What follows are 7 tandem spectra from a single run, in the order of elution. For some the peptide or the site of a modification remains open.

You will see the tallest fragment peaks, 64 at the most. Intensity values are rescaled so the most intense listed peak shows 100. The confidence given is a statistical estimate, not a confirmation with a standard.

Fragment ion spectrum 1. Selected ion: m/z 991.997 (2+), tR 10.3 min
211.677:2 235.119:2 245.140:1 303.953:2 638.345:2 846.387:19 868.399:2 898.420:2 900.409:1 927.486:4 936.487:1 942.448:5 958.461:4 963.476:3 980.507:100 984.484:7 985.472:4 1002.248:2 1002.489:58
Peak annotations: -
Top candidate: unidentified
Neutral mass: 1981.979 Da

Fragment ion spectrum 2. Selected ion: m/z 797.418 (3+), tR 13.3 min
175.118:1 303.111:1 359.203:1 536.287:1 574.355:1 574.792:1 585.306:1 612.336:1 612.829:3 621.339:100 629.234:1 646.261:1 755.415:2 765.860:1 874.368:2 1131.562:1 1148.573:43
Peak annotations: -
Top candidate: no reliable match
Neutral mass: 2389.232 Da

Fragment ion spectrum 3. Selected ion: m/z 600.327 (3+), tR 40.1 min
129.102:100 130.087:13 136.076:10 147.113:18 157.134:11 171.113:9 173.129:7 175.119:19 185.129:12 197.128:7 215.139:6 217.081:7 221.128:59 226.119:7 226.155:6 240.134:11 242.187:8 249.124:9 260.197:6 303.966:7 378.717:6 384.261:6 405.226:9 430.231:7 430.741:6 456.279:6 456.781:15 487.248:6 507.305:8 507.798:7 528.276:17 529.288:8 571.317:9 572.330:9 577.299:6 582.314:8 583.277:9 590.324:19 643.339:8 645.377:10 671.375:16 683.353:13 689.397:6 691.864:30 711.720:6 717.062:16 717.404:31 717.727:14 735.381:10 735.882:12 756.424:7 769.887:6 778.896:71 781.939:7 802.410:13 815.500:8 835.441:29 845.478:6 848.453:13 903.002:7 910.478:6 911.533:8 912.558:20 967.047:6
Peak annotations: y1 = 175.119; b2 = 242.187; y3 = 405.226; y7²⁺ = 430.741; y11²⁺ = 643.339; y12-NH3²⁺ = 683.353; y12²⁺ = 691.864; y13²⁺ = 735.381; y13²⁺ isotope = 735.882; y14-H2O²⁺ = 769.887; y14²⁺ = 778.896; y15²⁺ = 835.441
Top candidate: KLSSPPQAEAIRDMVR picked at isotope +1
ID confidence: 99%
Alternatives: -
Chemical formula: C76H132N24O24S
Cleavages seen: 8 of 15
Source protein: N-lysine methyltransferase SMYD2 (Smyd2, Q8R5A0)
Protein's organism: Mus musculus
Neutral mass: 1797.959 Da (M+1 peak)

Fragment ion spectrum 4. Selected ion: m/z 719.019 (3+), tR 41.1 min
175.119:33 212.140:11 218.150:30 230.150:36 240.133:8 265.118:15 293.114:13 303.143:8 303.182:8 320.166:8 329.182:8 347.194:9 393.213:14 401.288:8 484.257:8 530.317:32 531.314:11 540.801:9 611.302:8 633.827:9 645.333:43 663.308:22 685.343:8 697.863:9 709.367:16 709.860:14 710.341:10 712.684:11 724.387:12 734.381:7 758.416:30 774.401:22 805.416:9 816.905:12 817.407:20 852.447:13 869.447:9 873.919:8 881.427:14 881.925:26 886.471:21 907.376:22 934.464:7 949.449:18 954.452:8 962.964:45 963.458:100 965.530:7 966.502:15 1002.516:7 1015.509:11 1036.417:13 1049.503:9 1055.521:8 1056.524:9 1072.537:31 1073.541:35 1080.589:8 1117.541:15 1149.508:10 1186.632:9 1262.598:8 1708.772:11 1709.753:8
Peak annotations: b2-H2O = 212.140; y2 = 218.150; b2 = 230.150; y3-H2O = 329.182; y3 = 347.194; b3 = 393.213; y17³⁺ = 685.343; y12²⁺ = 709.367; b12-H2O²⁺ = 710.341; y14²⁺ = 817.407; y15²⁺ = 881.925; y16-H2O²⁺ = 954.452; y16²⁺ = 963.458
Top candidate: TKYETDAIQ[+0.9840]RTEELEEAK
ID confidence: 65%
Alternatives: -
Neutral mass: 2154.035 Da

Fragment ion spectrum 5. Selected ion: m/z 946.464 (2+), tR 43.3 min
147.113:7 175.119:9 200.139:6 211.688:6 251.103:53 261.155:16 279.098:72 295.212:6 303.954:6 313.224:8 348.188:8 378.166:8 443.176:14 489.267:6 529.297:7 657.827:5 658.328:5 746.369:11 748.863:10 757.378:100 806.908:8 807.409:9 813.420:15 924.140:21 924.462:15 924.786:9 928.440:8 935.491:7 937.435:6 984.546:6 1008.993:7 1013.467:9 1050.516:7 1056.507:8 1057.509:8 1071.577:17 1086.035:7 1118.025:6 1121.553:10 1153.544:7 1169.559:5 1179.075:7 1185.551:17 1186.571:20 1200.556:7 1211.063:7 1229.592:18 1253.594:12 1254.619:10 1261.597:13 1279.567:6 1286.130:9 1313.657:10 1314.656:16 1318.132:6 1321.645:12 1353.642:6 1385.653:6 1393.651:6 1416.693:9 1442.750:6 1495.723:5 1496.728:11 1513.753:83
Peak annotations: y1 = 147.113; a2 = 251.103; y2 = 261.155; b2 = 279.098; b3 = 378.166; internal PTED = 443.176; y4 = 489.267; y11²⁺ = 658.328; y13-NH3²⁺ = 748.863; y13²⁺ = 757.378; y14²⁺ = 806.908; y14²⁺ isotope = 807.409; precursor-NH3²⁺ = 937.435; y8 = 984.546; y9 = 1071.577; y12 = 1416.693; y13-H2O = 1495.723; y13-NH3 = 1496.728; y13 = 1513.753
Top candidate: DYVPTEDSPRLEVENK picked at isotope +1
ID confidence: 99%
Alternatives: -
Chemical formula: C81H127N21O31
Cleavages seen: 9 of 15
Source protein: Myomesin-1 (Myom1, Q62234)
Protein's organism: Mus musculus
Neutral mass: 1890.913 Da (M+1 peak)

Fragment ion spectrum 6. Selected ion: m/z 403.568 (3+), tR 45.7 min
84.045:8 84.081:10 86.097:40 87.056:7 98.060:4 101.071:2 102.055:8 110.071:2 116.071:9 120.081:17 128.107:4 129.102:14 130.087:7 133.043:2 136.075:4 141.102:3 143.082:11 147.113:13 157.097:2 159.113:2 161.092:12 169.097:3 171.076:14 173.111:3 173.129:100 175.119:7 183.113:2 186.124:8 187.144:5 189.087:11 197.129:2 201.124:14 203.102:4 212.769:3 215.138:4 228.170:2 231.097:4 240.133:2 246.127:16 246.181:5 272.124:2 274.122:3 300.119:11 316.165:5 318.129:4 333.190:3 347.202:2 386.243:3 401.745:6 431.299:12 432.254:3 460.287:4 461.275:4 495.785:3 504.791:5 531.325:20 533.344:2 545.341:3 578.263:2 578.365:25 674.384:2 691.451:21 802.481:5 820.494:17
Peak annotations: imm E-H2O = 84.045; imm K-NH3 = 84.081; imm L/I = 86.097; imm E = 102.055; imm F = 120.081; y1-H2O = 129.102; y1-NH3 = 130.087; y1 = 147.113; internal ST-CO = 161.092; internal ST-H2O = 171.076; a2 = 173.129; b2-H2O = 183.113; internal ST = 189.087; b2 = 201.124; internal TE-CO = 203.102; y2-H2O = 228.170; internal TE = 231.097; y2 = 246.181; internal STE-H2O = 300.119; internal STE = 318.129; internal FK[+57.0215] = 333.190; y6-H2O²⁺ = 401.745; y3 = 431.299; y7²⁺ = 461.275; y8-H2O²⁺ = 495.785; y8²⁺ = 504.791; y4 = 578.365; y5 = 691.451; y6-H2O = 802.481; y6 = 820.494
Top candidate: SLSTELFK[+57.0215]VK
ID confidence: 90%
Alternatives: -
Chemical formula: C55H93N13O17
Cleavages seen: 8 of 9
Source protein: Myosin-4 (Myh4, Q5SX39)
Protein's organism: Mus musculus
Neutral mass: 1207.682 Da

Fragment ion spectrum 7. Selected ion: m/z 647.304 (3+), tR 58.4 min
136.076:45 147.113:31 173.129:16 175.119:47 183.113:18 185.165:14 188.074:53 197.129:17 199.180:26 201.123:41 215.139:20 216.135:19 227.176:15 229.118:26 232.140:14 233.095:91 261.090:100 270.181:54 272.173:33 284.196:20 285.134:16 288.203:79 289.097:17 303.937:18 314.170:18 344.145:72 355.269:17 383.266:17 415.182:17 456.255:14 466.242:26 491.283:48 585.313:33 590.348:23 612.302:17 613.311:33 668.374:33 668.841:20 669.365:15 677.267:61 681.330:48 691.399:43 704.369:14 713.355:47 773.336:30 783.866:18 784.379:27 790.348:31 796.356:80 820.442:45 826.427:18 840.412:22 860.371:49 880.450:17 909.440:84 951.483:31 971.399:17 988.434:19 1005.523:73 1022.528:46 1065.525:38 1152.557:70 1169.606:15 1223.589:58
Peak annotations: y1 = 147.113; y2-NH3 = 201.123; a2 = 233.095; b2 = 261.090; internal IDD = 344.145; internal DDLA = 415.182; y4 = 491.283; y5 = 590.348; y11²⁺ = 612.302; y12²⁺ = 668.841; y6 = 691.399; y14²⁺ = 783.866; y7 = 820.442; y15²⁺ = 840.412; y8 = 951.483; y9 = 1065.525; y10 = 1152.557; y11 = 1223.589
Top candidate: MEIDDLASNMETVSK[+58.0055]AK
ID confidence: 70%
Alternatives: -
Neutral mass: 1938.890 Da

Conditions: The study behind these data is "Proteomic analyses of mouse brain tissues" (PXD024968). Sample species: Mus musculus. The digestion used trypsin. Data were collected with HCD fragmentation on Q Exactive HF.